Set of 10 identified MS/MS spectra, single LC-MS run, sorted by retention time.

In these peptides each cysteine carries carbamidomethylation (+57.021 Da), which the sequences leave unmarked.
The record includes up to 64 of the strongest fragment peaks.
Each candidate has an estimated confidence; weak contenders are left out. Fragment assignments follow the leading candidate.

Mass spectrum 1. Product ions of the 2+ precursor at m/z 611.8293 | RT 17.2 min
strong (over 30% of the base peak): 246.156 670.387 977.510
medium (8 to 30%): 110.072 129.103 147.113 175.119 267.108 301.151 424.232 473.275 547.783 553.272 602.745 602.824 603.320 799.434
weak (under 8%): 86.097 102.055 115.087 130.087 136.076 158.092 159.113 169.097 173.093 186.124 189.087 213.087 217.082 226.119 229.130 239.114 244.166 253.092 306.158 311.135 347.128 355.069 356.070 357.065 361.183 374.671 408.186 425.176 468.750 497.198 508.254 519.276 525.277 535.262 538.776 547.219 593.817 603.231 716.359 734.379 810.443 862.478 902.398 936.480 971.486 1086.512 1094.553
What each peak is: 86.097 = L/I immonium | 102.055 = E immonium | 110.072 = H immonium | 158.092 = y1-NH3 | 169.097 = b2-NH3 | 175.119 = y1 | 186.124 = b2 | 229.130 = y2-NH3 | 239.114 = internal TH | 246.156 = y2 | 267.108 = internal HE | 361.183 = y3 | 424.232 = b4 | 425.176 = internal GTHE | 468.750 = y8++ | 519.276 = y9++ | 525.277 = a5 | 535.262 = b5-H2O | 538.776 = y10-H2O++ | 547.783 = y10++ | 553.272 = b5 | 602.824 = prec-H2O++ | 603.320 = prec-NH3++ | 670.387 = y6 | 799.434 = y7 | 862.478 = b8 | 936.480 = y8 | 977.510 = b9 | 1094.553 = y10
Call: KGTHEPLVDAR
Estimated confidence: almost certain
Alternative assignments: none
Precursor mass error: -2.1 ppm

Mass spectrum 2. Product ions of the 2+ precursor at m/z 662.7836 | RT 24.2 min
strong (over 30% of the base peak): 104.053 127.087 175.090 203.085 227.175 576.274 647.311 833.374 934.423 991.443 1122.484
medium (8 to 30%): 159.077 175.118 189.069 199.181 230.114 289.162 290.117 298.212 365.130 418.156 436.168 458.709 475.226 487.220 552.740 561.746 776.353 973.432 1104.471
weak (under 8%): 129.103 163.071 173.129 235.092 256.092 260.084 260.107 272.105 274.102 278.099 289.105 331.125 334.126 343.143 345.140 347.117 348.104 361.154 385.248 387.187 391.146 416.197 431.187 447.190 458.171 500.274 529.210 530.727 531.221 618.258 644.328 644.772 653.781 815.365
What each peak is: 104.053 = M immonium | 159.077 = internal GT | 175.090 = a2 | 175.118 = y1 | 189.069 = internal MG | 203.085 = b2 | 230.114 = internal ATG | 272.105 = internal MGT-H2O | 289.162 = y2 | 290.117 = internal MGT | 334.126 = b3 | 345.140 = internal GTGE | 391.146 = b4 | 458.709 = y9-H2O++ | 475.226 = y4 | 487.220 = y10-H2O++ | 552.740 = y11-H2O++ | 561.746 = y11++ | 576.274 = y5 | 618.258 = y12-H2O++ | 647.311 = y6 | 653.781 = prec-H2O++ | 776.353 = y7 | 815.365 = y8-H2O | 833.374 = y8 | 934.423 = y9 | 973.432 = y10-H2O | 991.443 = y10 | 1104.471 = y11-H2O | 1122.484 = y11
Call: AMMGTGEATGENR
Estimated confidence: almost certain
Alternative assignments: none
Precursor mass error: -1.6 ppm

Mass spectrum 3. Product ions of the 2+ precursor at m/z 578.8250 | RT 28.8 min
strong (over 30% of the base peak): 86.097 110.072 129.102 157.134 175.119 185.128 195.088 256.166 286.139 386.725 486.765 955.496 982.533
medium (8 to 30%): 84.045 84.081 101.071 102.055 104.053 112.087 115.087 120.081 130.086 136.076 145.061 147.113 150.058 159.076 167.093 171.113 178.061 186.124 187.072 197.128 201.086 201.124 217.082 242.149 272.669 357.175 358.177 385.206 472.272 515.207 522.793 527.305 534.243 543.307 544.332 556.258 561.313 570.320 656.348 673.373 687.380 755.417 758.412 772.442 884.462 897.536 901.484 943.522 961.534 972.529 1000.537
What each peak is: 84.045 = E-H2O immonium | 86.097 = L/I immonium | 102.055 = E immonium | 112.087 = R-NH3 immonium | 157.134 = a2 | 175.119 = y1 | 185.128 = b2 | 201.086 = internal AE | 256.166 = b3 | 385.206 = b4 | 386.725 = y6++ | 486.765 = y8++ | 527.305 = y4-NH3 | 543.307 = y9++ | 544.332 = y4 | 656.348 = y5-NH3 | 673.373 = y5 | 755.417 = y6-NH3 | 772.442 = y6 | 884.462 = y7-NH3 | 901.484 = y7 | 955.496 = y8-NH3 | 972.529 = y8 | 982.533 = b9
Call: ALAEVENVRR
Estimated confidence: almost certain
Alternative assignments: none
Precursor mass error: -0.5 ppm

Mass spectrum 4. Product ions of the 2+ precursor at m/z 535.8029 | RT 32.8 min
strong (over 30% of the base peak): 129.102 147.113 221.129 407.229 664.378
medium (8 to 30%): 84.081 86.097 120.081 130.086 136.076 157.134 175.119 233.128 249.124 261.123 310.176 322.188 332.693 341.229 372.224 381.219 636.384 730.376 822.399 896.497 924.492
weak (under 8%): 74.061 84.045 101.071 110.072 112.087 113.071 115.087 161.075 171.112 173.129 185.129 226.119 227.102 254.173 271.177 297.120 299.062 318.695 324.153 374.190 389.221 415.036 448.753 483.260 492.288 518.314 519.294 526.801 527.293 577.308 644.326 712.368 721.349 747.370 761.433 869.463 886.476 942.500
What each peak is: 84.045 = E-H2O immonium | 84.081 = K-NH3 immonium | 86.097 = L/I immonium | 112.087 = R-NH3 immonium | 129.102 = y1-H2O | 130.086 = y1-NH3 | 136.076 = Y immonium | 147.113 = y1 | 157.134 = a2 | 185.129 = b2 | 227.102 = internal PE | 233.128 = internal PY-CO | 261.123 = internal PY | 310.176 = y2 | 324.153 = internal PPE | 332.693 = b6++ | 341.229 = b3 | 381.219 = b7++ | 389.221 = y3-H2O | 407.229 = y3 | 526.801 = prec-H2O++ | 527.293 = prec-NH3++ | 636.384 = a6 | 664.378 = b6 | 712.368 = y6-H2O | 730.376 = y6 | 761.433 = b7 | 886.476 = y7 | 896.497 = a8 | 924.492 = b8
Call: ALRPPEPYK
Estimated confidence: almost certain
Alternative assignments: none
Precursor mass error: -0.7 ppm

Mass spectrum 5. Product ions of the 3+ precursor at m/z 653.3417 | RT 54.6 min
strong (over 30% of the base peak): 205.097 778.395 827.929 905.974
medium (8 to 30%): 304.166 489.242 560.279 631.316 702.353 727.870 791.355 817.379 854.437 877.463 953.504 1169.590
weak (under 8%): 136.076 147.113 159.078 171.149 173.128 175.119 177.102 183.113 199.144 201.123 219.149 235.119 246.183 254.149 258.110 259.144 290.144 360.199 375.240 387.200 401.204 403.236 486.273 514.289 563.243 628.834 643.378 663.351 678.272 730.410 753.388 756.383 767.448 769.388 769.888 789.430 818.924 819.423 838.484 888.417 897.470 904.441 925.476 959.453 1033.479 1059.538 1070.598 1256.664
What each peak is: 171.149 = internal VV-CO | 173.128 = internal VT-CO | 175.119 = y1 | 177.102 = a2 | 183.113 = internal VT-H2O | 199.144 = internal VV | 201.123 = internal VT | 205.097 = b2 | 258.110 = internal AAD | 304.166 = b3 | 360.199 = y3 | 375.240 = a4 | 387.200 = internal TER | 403.236 = b4 | 486.273 = b5-H2O | 489.242 = y4 | 560.279 = y5 | 628.834 = b12++ | 631.316 = y6 | 663.351 = y13++ | 702.353 = y7 | 727.870 = y14++ | 769.388 = y15-H2O++ | 769.888 = y15-NH3++ | 778.395 = y15++ | 789.430 = b7 | 817.379 = y8 | 818.924 = y16-H2O++ | 819.423 = y16-NH3++ | 827.929 = y16++ | 877.463 = y17++ | 888.417 = y9 | 905.974 = y18++ | 959.453 = y10 | 1070.598 = b10 | 1169.590 = y12 | 1256.664 = b12
Call: FGVVTERPLAADAAAENAR
Estimated confidence: almost certain
Alternative assignments: none
Precursor mass error: +0.8 ppm

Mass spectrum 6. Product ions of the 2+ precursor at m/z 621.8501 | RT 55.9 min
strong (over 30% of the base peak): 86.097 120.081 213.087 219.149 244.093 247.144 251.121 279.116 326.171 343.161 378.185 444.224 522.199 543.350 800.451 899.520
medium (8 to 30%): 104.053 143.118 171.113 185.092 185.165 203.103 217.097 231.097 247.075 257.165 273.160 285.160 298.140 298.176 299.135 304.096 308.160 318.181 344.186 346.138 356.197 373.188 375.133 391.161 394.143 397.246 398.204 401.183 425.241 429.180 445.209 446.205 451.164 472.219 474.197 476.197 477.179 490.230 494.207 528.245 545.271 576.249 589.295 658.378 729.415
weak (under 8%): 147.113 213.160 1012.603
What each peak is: 86.097 = L/I immonium | 147.113 = y1 | 203.103 = a2 | 213.087 = b2-H2O | 231.097 = b2 | 298.176 = internal PSI | 326.171 = b3-H2O | 344.186 = b3 | 397.246 = internal PSIV | 425.241 = b4-H2O | 543.350 = y5 | 658.378 = y6 | 729.415 = y7 | 800.451 = y8 | 899.520 = y9 | 1012.603 = y10
Call: ETIVAADPSIVK
Estimated confidence: almost certain
Alternative assignments: none
Precursor mass error: -0.9 ppm

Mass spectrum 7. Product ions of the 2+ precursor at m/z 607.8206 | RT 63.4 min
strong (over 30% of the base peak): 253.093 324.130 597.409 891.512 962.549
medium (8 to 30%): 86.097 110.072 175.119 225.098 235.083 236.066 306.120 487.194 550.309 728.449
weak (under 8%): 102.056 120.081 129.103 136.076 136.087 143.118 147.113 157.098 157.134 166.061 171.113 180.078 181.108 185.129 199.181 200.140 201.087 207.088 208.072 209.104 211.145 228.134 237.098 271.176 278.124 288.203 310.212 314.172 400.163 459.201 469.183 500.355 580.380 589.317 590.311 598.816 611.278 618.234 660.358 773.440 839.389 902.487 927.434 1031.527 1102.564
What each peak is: 86.097 = L/I immonium | 110.072 = H immonium | 136.076 = Y immonium | 175.119 = y1 | 181.108 = internal HA-CO | 209.104 = internal HA | 211.145 = internal PI | 225.098 = a2 | 235.083 = b2-H2O | 253.093 = b2 | 271.176 = y2-NH3 | 288.203 = y2 | 306.120 = b3-H2O | 310.212 = internal PIV | 324.130 = b3 | 459.201 = a4 | 469.183 = b4-H2O | 487.194 = b4 | 500.355 = y4 | 550.309 = y9++ | 580.380 = y5-NH3 | 597.409 = y5 | 598.816 = prec-H2O++ | 618.234 = b5 | 728.449 = y6 | 891.512 = y7 | 927.434 = b8 | 962.549 = y8
Call: DHAYMPIVIR
Estimated confidence: almost certain
Alternative assignments: none
Precursor mass error: -0.9 ppm

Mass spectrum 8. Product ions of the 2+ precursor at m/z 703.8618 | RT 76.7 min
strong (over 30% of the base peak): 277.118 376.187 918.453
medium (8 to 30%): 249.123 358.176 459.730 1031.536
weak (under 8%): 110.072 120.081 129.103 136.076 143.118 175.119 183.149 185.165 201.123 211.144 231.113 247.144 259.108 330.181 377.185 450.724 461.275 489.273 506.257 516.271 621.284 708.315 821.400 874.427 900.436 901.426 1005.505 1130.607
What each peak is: 120.081 = F immonium | 175.119 = y1 | 183.149 = internal IP-CO | 201.123 = internal LS | 211.144 = internal IP | 247.144 = internal FV | 249.123 = a2 | 259.108 = b2-H2O | 277.118 = b2 | 358.176 = b3-H2O | 376.187 = b3 | 450.724 = y8-H2O++ | 459.730 = y8++ | 461.275 = a4 | 489.273 = b4 | 506.257 = y4 | 516.271 = y9++ | 621.284 = y5 | 708.315 = y6 | 821.400 = y7 | 900.436 = y8-H2O | 901.426 = y8-NH3 | 918.453 = y8 | 1031.536 = y9 | 1130.607 = y10
Call: EFVIPLSDETTR
Estimated confidence: almost certain
Alternative assignments: none
Precursor mass error: +0.1 ppm

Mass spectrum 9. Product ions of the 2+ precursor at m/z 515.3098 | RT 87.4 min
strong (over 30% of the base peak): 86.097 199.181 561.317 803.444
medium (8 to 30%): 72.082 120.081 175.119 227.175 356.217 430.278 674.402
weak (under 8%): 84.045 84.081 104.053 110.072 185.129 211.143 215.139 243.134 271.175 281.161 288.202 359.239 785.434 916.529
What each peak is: 84.045 = E-H2O immonium | 86.097 = L/I immonium | 104.053 = M immonium | 175.119 = y1 | 185.129 = internal AL | 199.181 = a2 | 215.139 = internal IE-CO | 227.175 = b2 | 243.134 = internal IE | 271.175 = y2-NH3 | 281.161 = y5++ | 288.202 = y2 | 356.217 = b3 | 359.239 = y3 | 430.278 = y4 | 561.317 = y5 | 674.402 = y6 | 785.434 = y7-H2O | 803.444 = y7 | 916.529 = y8
Call: LIEIMAALR
Estimated confidence: almost certain
Alternative assignments: none
Precursor mass error: -0.2 ppm

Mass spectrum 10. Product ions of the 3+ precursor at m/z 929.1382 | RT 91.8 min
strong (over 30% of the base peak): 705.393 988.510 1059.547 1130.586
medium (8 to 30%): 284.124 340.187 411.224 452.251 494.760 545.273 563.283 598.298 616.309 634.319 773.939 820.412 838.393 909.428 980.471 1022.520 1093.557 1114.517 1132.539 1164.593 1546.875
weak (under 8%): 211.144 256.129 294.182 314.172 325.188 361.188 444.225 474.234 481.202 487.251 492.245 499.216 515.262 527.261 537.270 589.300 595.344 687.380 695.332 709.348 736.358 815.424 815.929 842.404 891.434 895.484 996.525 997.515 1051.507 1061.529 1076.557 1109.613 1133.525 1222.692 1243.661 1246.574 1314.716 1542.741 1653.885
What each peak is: 211.144 = internal PI | 256.129 = b3-H2O | 284.124 = internal PEG | 294.182 = y2 | 314.172 = internal IEA | 340.187 = internal PIE | 361.188 = internal AFAA | 411.224 = internal APIE | 452.251 = y4 | 474.234 = b5-H2O | 492.245 = b5 | 494.760 = y10++ | 499.216 = internal PEGGSA | 537.270 = internal PADPGV | 545.273 = b6-H2O | 563.283 = b6 | 595.344 = internal PIEAIA | 616.309 = b7-H2O | 634.319 = b7 | 687.380 = y7-H2O | 705.393 = y7 | 842.404 = b9-H2O | 988.510 = y10 | 1059.547 = y11 | 1076.557 = y23++ | 1114.517 = b13-H2O | 1130.586 = y12 | 1243.661 = y13 | 1314.716 = y14 | 1542.741 = b17 | 1653.885 = y17
Call: TTAFAAAPEGGSAPIEAIAAPADPGVSAFK
Estimated confidence: highly likely
Alternative assignments: none
Precursor mass error: -1.5 ppm

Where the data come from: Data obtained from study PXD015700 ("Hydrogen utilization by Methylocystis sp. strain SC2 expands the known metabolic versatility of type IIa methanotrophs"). Biological source: Methylocystis hydrogenophila. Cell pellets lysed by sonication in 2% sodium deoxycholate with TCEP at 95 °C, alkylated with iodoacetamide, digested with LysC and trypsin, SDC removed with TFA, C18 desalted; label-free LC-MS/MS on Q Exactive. Recorded for this sample: strain: SC2; material: cells. Proteins were cut into peptides with trypsin. The data come from Q Exactive.